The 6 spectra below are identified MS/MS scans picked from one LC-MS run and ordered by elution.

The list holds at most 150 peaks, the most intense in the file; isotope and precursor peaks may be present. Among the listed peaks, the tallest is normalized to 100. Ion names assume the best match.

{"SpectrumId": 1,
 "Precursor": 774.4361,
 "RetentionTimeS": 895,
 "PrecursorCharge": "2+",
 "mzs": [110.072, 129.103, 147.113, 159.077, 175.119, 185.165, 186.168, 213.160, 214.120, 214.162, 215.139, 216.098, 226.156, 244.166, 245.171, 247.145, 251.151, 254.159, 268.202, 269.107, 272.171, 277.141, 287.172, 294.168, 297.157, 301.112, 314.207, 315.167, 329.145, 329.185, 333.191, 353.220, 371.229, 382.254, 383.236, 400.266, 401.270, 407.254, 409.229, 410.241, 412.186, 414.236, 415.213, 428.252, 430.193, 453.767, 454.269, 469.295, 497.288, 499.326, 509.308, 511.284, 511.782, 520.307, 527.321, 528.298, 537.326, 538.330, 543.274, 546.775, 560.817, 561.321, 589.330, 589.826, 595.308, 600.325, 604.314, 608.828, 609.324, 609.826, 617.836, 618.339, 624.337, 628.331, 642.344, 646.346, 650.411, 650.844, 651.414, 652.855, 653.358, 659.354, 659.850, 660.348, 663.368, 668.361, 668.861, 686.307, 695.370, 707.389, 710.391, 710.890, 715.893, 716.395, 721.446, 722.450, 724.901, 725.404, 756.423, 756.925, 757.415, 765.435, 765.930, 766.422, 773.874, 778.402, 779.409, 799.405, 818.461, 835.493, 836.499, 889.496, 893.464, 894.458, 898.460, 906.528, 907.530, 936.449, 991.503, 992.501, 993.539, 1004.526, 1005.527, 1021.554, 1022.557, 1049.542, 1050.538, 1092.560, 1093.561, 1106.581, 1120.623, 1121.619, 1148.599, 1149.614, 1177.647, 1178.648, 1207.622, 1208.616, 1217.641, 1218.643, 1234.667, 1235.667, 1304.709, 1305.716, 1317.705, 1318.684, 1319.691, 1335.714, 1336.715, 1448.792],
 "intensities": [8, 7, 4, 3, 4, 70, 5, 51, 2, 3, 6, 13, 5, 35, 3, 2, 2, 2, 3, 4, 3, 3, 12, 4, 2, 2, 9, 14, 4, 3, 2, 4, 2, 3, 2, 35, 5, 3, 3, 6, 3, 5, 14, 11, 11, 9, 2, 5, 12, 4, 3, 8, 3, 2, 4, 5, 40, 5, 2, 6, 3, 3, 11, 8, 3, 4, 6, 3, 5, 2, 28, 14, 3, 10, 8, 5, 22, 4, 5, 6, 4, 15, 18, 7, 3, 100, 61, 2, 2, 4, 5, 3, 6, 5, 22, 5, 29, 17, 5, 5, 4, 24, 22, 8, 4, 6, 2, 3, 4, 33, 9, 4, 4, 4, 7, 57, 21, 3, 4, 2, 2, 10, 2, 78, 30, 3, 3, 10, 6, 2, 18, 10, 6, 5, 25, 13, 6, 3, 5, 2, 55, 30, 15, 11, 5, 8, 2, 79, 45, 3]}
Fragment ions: 668.36: y13²⁺; 1335.71: y13; 1021.55: y9; 185.17: a2; 668.86: y13²⁺ 13C; 906.53: y8; 1234.67: y12; 213.16: b2; 1336.72: y13 13C; 537.33: y4; 400.27: y3; 244.17: y2; 835.49: y7; 1022.56: y9 13C; 1235.67: y12 13C; 724.90: y14²⁺; 617.84: y12²⁺; 1177.65: y11; 765.44: precursor-H2O²⁺; 650.41: y5; 765.93: precursor-H2O²⁺ 13C; 721.45: y6; 907.53: y8 13C; 1120.62: y10; 659.85: y13-NH3²⁺; 725.40: y14²⁺ 13C; 659.35: y13-H2O²⁺; 1304.71: b13; 618.34: y12²⁺ 13C; 315.17: internal TGGV; 1178.65: y11 13C; 216.10: internal TGG; 589.33: y11²⁺; 428.25: b5; 1305.72: b13 13C; 1004.53: y9-NH3; 1121.62: y10 13C; 314.21: b3; 453.77: y8²⁺; 836.50: y7 13C; 589.83: y11²⁺ 13C; 1318.68: y13-NH3; 110.07: imm(H); 642.34: b7; 511.28: y9²⁺; 129.10: y1-H2O; 898.46: b10; 660.35: y13-NH3²⁺ 13C; 1148.60: b12; 410.24: b5-H2O; 652.86: b13²⁺; 215.14: internal LT; 715.89: y14-H2O²⁺; 226.16: y2-H2O; 401.27: y3 13C; 1317.71: y13-H2O; 538.33: y4 13C; 716.40: y14-H2O²⁺ 13C; 186.17: a2 13C; 609.32: y12-NH3²⁺; 722.45: y6 13C; 651.41: y5 13C; 1217.64: y12-NH3; 499.33: a6; 294.17: internal HR; 653.36: b13²⁺ 13C; 353.22: b4-H2O; 147.11: y1; 527.32: b6; 329.15: internal GGVD; 818.46: y7-NH3; 889.50: y8-NH3; 560.82: y10²⁺; 509.31: b6-H2O; 1448.79: y14; 382.25: y3-H2O; 214.16: b2 13C; 407.25: internal LHR; 159.08: internal TG; 624.34: b7-H2O; 561.32: y10²⁺ 13C; 245.17: y2 13C; 511.78: y9²⁺ 13C; 608.83: y12-H2O²⁺; 329.19: internal LTGG; 1005.53: y9-NH3 13C; 371.23: b4; 609.83: y12-NH3²⁺ 13C; 251.15: internal LH; 383.24: y3-NH3; 301.11: internal DAN; 1218.64: y12-NH3 13C; 454.27: y8²⁺ 13C; 1319.69: y13-NH3 13C; 993.54: b11-H2O; 214.12: internal GGV; 254.16: internal RP; 695.37: b8-H2O
What it could be:
1) VLTGGVDANALHRPK, 0.99

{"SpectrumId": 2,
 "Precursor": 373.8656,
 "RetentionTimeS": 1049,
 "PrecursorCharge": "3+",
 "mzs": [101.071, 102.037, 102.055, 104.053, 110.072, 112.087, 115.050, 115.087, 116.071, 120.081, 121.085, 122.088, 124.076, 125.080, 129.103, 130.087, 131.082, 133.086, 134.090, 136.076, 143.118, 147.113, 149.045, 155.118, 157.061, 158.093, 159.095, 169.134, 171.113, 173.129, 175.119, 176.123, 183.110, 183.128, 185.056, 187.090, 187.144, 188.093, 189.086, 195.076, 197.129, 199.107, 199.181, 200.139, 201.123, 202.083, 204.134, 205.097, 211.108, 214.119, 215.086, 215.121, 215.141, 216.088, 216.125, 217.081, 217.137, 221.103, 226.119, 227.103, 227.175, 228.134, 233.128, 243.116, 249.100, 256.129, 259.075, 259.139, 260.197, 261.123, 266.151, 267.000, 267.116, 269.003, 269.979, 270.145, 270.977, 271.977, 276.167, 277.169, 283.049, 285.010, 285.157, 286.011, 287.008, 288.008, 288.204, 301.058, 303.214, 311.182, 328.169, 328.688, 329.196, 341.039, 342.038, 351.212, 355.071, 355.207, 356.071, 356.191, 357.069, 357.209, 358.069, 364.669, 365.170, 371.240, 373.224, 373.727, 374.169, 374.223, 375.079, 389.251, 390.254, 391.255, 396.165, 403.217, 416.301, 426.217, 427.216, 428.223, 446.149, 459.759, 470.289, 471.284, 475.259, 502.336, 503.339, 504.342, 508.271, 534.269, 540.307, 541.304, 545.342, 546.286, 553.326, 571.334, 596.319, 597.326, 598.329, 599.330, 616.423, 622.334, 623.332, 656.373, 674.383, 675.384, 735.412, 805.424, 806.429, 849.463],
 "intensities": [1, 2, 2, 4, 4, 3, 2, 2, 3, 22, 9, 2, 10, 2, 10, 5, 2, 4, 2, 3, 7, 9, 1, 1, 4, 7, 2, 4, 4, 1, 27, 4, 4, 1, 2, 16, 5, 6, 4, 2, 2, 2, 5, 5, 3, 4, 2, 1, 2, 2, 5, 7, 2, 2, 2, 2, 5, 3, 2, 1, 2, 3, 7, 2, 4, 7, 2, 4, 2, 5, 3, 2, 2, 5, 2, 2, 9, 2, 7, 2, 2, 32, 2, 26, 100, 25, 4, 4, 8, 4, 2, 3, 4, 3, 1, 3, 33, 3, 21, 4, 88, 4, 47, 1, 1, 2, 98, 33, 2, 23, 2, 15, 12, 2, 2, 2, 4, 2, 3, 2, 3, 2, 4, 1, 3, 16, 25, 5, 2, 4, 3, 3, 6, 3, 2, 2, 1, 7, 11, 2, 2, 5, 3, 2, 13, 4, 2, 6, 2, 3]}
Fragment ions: 674.38: y5; 129.10: y1-H2O; 147.11: y1; 303.21: y2; 545.34: y4; 805.42: y6; 130.09: y1-NH3; 200.14: y3-NH3²⁺; 416.30: y3; 104.05: imm(M); 675.38: y5 13C; 202.08: b2; 112.09: imm(R-NH3); 328.69: y5-H2O²⁺; 102.06: imm(E); 656.37: y5-H2O; 403.22: y6²⁺; 185.06: b2-NH3; 806.43: y6 13C; 508.27: y8-NH3²⁺; 459.76: y7²⁺
What it could be:
1) SNLMEELRK, 0.90

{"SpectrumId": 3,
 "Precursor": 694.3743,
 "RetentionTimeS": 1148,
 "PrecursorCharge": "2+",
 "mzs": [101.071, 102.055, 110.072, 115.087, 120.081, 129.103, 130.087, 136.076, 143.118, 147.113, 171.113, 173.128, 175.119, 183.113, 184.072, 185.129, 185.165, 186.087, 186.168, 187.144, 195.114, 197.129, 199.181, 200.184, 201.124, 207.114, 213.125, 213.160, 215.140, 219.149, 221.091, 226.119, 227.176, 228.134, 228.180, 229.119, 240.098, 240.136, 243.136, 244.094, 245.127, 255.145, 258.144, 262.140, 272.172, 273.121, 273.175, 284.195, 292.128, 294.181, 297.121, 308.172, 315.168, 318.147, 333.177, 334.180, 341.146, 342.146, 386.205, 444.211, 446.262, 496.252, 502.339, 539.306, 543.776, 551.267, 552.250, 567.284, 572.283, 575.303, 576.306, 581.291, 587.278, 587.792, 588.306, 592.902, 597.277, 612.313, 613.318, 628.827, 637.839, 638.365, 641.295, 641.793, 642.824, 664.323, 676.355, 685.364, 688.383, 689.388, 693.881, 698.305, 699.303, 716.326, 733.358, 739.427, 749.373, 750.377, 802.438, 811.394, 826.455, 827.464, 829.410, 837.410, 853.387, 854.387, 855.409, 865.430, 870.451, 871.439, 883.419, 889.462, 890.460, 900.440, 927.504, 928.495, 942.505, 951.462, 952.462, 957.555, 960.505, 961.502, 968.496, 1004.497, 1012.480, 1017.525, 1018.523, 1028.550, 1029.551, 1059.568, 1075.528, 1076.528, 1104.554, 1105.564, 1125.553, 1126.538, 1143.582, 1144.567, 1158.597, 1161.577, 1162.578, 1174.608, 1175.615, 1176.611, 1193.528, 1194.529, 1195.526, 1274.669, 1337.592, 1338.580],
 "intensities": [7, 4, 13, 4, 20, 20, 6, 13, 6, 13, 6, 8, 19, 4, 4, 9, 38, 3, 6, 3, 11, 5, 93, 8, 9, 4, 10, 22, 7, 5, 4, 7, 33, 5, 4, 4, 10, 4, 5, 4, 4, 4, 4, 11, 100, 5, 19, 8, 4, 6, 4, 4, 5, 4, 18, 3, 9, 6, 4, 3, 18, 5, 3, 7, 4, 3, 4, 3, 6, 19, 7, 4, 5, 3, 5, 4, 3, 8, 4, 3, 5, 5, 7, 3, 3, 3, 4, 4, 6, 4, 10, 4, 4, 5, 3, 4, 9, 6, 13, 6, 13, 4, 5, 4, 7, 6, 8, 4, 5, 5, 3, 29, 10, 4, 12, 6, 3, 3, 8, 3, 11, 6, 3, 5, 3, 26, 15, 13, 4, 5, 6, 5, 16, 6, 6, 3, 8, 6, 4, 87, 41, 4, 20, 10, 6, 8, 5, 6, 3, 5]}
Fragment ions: 199.18: a2; 1161.58: y12; 1162.58: y12 13C; 227.18: b2; 889.46: y8; 1017.53: y10; 129.10: y1-H2O; 575.30: y5; 333.18: y3; 446.26: y4; 1104.55: y11; 1018.52: y10 13C; 147.11: y1; 802.44: y7; 960.51: y9; 262.14: y2; 890.46: y8 13C; 185.13: internal IA; 284.20: b3; 200.18: a2 13C; 215.14: internal IE-CO; 576.31: y5 13C; 688.38: y6; 1105.56: y11 13C; 143.12: internal LG-CO; 572.28: y12-H2O²⁺; 171.11: internal LG; 130.09: y1-NH3; 961.50: y9 13C; 1274.67: y13; 273.12: internal ASN; 243.14: internal IE; 315.17: y3-H2O; 637.84: y13²⁺; 228.13: internal NI; 102.06: imm(E); 258.14: internal LGS; 386.21: internal ASNI; 240.14: internal LGS-H2O; 228.18: b2 13C; 685.36: precursor-H2O²⁺; 689.39: y6 13C; 543.78: y11-H2O²⁺; 581.29: y12²⁺; 628.83: y13-H2O²⁺; 334.18: y3 13C; 444.21: internal SNIE
What it could be:
1) LLGSGASNIEIADK, 0.99
Another precursor seems to contribute: IVFTTSTVGHIGR, 2+, precursor 694.39. Ions: 175.12: y1; 213.16: b2; 539.31: y5; 739.43: y7; 826.46: y8; 927.50: y9; 1028.55: y10; 1175.62: y11

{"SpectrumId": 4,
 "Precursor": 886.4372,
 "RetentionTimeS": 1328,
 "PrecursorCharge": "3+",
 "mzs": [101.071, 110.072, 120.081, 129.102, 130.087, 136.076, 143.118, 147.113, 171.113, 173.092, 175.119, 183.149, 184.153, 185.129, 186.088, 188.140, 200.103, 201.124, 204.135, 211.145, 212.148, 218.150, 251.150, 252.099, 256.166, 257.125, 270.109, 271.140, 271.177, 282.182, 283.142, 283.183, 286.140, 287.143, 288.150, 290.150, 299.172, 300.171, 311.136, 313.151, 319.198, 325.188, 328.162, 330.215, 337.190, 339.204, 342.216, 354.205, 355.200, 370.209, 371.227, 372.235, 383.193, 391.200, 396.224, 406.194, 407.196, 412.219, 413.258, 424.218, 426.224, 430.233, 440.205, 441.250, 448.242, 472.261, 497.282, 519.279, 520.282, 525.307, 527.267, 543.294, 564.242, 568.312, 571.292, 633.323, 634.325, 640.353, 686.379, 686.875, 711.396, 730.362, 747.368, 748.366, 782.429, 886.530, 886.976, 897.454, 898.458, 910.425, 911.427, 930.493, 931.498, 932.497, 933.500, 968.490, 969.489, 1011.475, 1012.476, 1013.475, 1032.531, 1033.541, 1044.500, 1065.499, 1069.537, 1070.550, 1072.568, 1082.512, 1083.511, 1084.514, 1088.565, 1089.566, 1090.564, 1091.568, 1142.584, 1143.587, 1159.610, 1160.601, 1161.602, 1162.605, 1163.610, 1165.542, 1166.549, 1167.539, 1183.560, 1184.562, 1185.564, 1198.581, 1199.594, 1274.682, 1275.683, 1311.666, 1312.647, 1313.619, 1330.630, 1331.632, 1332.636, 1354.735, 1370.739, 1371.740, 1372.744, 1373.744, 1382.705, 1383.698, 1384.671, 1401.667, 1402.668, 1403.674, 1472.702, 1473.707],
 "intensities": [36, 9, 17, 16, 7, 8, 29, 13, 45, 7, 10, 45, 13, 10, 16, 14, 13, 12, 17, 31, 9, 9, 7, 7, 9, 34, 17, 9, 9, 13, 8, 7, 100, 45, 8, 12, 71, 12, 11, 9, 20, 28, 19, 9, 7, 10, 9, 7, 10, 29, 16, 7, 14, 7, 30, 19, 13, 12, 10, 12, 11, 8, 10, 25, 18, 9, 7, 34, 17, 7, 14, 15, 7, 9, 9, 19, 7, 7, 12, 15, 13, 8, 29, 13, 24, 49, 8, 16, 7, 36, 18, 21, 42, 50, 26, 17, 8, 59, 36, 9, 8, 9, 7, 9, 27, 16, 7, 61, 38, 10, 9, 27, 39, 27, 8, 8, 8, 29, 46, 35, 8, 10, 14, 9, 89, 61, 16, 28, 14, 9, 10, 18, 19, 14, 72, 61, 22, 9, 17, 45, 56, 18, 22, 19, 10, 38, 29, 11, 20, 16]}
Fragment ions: 1198.58: y11; 1069.54: y10; 782.43: y7; 1382.71: y13; 1383.70: y13 13C; 1311.67: y12; 968.49: y9; 270.11: b3-H2O; 897.45: y8; 1070.55: y10 13C; 527.27: y4; 383.19: b4-H2O; 1199.59: y11 13C; 711.40: y6; 426.22: y3; 175.12: y1; 110.07: imm(H); 969.49: y9 13C; 173.09: a2; 640.35: y5; 898.46: y8 13C
What it could be:
1) EASIGIAM[+15.9949]GGGTDVALETADAALTHNR, 0.90
Another precursor seems to contribute: LGQAAFTATYNNAETAK, 2+, precursor 885.94. Ions: 147.11: y1; 171.11: b2; 218.15: y2; 299.17: b3; 319.20: y3; 370.21: b4; 448.24: y4; 519.28: y5; 633.32: y6; 747.37: y7; 910.43: y8; 1011.48: y9; 1082.51: y10; 1183.56: y11; 1330.63: y12; 1401.67: y13; 1472.70: y14

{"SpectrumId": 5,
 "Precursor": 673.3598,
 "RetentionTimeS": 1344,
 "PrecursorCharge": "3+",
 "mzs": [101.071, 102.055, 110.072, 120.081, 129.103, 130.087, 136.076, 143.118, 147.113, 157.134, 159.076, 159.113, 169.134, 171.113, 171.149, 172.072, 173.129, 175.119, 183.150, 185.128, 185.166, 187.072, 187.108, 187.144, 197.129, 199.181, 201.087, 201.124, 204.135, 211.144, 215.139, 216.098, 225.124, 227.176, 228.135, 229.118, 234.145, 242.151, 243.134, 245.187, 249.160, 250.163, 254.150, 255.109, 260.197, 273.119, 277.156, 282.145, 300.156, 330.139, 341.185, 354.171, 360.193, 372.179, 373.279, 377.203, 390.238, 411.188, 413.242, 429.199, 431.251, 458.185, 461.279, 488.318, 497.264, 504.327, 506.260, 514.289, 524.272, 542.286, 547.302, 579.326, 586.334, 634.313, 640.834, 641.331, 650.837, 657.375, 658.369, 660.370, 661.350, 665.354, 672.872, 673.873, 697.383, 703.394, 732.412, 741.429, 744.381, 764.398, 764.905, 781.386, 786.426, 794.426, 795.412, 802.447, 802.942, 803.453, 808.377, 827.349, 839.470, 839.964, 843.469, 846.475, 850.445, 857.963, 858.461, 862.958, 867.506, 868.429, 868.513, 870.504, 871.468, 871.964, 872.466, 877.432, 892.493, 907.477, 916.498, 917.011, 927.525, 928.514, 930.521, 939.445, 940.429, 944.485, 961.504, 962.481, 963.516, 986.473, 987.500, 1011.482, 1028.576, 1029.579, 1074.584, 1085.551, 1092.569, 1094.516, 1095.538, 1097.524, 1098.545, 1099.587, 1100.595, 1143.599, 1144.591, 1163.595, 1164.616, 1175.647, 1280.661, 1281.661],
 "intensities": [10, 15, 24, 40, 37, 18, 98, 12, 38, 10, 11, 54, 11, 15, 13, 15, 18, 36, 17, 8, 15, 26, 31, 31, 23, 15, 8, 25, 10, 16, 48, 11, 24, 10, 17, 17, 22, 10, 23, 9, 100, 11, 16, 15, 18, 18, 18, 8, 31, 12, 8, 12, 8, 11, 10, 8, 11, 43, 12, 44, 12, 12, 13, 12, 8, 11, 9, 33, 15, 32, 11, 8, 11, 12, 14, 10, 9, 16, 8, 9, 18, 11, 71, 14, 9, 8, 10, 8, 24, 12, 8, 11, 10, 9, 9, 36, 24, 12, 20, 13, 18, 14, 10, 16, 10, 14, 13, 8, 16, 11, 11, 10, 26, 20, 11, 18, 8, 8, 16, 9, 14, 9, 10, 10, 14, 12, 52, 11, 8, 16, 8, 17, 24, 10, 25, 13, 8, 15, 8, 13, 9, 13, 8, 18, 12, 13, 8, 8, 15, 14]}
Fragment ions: 249.16: a2; 136.08: imm(Y); 147.11: y1; 129.10: y1-H2O; 187.11: y4-NH3²⁺; 871.47: y16²⁺; 110.07: imm(H); 234.15: y2; 871.96: y16²⁺ 13C; 130.09: y1-NH3; 839.47: y16-CH4SO²⁺; 277.16: b2; 228.14: internal AGV; 102.06: imm(E); 839.96: y16-CH4SO²⁺ 13C; 461.28: y5; 1163.60: y11; 764.40: y14²⁺; 390.24: y4; 250.16: a2 13C; 872.47: y16²⁺ 13C2; 242.15: internal LAG; 850.45: y8; 650.84: y12²⁺; 862.96: y16-NH3²⁺; 360.19: b3-H2O; 764.91: y14²⁺ 13C; 963.52: y9; 1092.57: y10; 703.39: y7
What it could be:
1) YITILNHAELM[+15.9949]ELAGVSK, 0.90

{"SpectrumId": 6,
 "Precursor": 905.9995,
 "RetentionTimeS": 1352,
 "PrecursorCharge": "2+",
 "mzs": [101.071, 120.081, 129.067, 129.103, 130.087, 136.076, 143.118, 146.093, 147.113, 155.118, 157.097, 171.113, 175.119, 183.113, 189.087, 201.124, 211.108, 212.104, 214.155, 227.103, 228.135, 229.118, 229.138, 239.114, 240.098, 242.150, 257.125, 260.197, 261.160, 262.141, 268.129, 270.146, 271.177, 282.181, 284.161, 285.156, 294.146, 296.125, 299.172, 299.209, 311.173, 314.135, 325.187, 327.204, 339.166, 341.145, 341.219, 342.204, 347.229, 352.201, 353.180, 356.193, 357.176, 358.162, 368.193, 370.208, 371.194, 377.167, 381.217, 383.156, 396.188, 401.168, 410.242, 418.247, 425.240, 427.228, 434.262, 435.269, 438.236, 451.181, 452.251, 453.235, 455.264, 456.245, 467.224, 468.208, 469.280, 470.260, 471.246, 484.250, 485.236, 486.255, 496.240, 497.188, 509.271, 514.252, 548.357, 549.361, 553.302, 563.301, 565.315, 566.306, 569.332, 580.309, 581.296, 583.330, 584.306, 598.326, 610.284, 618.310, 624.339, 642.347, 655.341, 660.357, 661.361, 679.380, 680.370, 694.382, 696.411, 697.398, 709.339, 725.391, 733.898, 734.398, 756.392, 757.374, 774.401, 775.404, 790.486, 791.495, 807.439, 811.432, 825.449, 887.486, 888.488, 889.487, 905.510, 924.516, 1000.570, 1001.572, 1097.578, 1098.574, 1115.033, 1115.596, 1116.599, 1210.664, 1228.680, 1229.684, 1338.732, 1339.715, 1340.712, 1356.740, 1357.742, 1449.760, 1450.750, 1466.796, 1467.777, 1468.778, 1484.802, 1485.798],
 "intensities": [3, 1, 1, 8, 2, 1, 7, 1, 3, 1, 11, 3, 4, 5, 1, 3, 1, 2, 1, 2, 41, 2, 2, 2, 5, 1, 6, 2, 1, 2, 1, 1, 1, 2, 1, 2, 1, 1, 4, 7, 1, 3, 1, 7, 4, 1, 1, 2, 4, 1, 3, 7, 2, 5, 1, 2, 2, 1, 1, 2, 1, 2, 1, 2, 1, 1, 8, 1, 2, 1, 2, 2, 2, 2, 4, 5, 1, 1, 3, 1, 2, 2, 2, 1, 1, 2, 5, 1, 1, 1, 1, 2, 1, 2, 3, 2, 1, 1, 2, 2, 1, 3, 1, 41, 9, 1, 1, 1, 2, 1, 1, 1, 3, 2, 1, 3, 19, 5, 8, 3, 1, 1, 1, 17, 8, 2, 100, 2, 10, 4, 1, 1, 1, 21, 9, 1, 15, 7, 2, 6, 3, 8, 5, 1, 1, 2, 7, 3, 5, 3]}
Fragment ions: 660.36: y6; 228.14: b3; 1115.60: y10; 774.40: y7; 887.49: y8; 1228.68: y11; 157.10: b2; 1000.57: y9; 1116.60: y10 13C; 661.36: y6 13C; 129.10: a2; 434.26: y4; 888.49: y8 13C; 1356.74: y12; 1229.68: y11 13C; 327.20: b4; 356.19: internal VQQ; 143.12: internal VA-CO; 299.21: a4; 1467.78: y13-NH3; 1339.72: y12-NH3; 257.13: internal QQ; 775.40: y7 13C; 183.11: internal SL-H2O; 1484.80: y13; 1357.74: y12 13C; 347.23: y3; 299.17: internal AVQ; 1001.57: y9 13C; 1468.78: y13-NH3 13C; 171.11: internal VA; 757.37: y7-NH3; 733.90: y13-H2O²⁺; 642.35: y6-H2O; 201.12: internal SL; 147.11: y1; 1340.71: y12-NH3 13C; 314.14: internal PES; 1485.80: y13 13C; 101.07: imm(Q); 734.40: y13-H2O²⁺ 13C; 229.12: internal LD; 227.10: internal PE; 357.18: internal QLD; 455.26: b5; 229.14: b3 13C; 485.24: internal QQLD; 514.25: internal PESSL; 1338.73: y12-H2O; 260.20: y2; 456.25: internal DILN; 342.20: internal LDI; 1466.80: y13-H2O; 438.24: b5-NH3; 130.09: y1-NH3; 696.41: b7; 889.49: y8 13C2; 924.52: b9; 401.17: internal PESS; 370.21: internal QQL; 212.10: internal NP; 435.27: y4 13C; 563.30: y5; 756.39: y7-H2O; 341.22: internal ILN; 242.15: internal QL; 679.38: b7-NH3; 811.43: b8; 1210.66: y11-H2O; 296.13: internal PES-H2O; 565.32: b6-H2O; 469.28: internal VQQL; 1098.57: y10-NH3; 470.26: internal QLDI; 1097.58: y10-H2O; 341.15: internal NPE; 427.23: internal AVQQ; 214.16: internal QL-CO; 325.19: internal LNP
What it could be:
1) GVAVQQLDILNPESSLK, 0.99

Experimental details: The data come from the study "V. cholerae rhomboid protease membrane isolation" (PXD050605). Taxonomy: Vibrio cholerae O1 biovar El Tor str. N16961. Peptides were generated by digestion with trypsin. Instrument of acquisition: Orbitrap Fusion Lumos.